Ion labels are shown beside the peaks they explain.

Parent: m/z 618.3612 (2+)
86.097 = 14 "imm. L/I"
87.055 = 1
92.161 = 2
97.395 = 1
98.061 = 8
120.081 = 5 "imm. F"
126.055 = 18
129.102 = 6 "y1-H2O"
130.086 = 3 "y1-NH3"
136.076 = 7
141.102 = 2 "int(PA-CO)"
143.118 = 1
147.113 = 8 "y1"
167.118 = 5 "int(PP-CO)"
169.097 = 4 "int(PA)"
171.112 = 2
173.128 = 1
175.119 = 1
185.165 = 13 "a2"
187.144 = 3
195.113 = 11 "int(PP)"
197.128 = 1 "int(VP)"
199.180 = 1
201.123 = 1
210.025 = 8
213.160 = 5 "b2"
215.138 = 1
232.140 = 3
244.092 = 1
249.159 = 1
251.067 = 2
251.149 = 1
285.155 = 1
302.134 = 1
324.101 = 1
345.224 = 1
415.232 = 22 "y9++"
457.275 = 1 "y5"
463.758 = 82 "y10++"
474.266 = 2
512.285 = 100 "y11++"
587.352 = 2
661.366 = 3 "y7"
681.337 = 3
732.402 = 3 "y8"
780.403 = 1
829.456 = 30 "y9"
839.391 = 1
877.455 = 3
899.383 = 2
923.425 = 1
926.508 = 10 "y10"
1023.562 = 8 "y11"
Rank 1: LVPPPAGFGGPVK (very strong)
Mods: none
Chemical formula: C60H94N14O14
Monoisotopic mass: 1234.7074 Da
Bonds covered: 7 of 12
Species: Porites lobata
Neutral mass: 1234.708 Da
Residues whose order the peaks leave open: L1-V2, G7-F8, G9-V12

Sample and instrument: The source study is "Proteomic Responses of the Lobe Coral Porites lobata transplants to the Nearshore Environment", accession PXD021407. Source species: Porites lobata. Experimental condition: material: coral fragment; extract: host S9 post-mitochondrial protein fraction, tryptic digest. Proteolytic enzyme: trypsin. Instrument: Q Exactive, HCD.